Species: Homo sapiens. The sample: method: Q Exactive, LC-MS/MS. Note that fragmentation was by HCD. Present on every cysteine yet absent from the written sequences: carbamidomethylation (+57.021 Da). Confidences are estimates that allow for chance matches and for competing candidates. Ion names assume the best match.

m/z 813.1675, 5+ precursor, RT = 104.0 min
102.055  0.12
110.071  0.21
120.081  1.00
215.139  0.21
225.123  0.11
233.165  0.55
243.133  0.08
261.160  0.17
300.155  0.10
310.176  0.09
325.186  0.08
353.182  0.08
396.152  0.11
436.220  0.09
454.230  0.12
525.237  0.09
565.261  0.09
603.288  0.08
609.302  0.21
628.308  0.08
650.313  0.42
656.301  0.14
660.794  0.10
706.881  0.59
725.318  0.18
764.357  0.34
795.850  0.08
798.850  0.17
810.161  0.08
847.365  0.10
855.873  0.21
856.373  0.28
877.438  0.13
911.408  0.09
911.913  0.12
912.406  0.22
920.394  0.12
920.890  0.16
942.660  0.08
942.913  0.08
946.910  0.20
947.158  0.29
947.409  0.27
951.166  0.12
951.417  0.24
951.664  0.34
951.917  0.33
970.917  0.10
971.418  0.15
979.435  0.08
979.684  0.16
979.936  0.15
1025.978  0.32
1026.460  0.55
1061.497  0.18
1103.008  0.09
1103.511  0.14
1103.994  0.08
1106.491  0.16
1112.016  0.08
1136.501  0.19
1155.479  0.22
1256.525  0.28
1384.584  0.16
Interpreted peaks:
m/z 920.394: y16(2+)
m/z 970.917: y17(2+) +T
m/z 261.160: b2 +FL
m/z 656.301: b5 +EEH
m/z 1025.978: b19(2+)
m/z 1061.497: b20(2+) +A
m/z 1112.016: b21(2+) +T
m/z 1103.008: b21-18(2+)
m/z 1103.511: b21-17(2+)
m/z 233.165: a2
m/z 628.308: a5
m/z 396.152: internal EEH
m/z 102.055: Imm-E
m/z 110.071: Imm-H
m/z 120.081: Imm-F
m/z 920.890: y16(2+) isotope
m/z 971.418: y17(2+) isotope
Plausible peptides:
#1 FLEEHPGGEEVLREQAGGDATENFEDVGHSTDAREM[+15.9949]S | 0.60
#2 something else | 0.40
Neutral mass: 4060.801 Da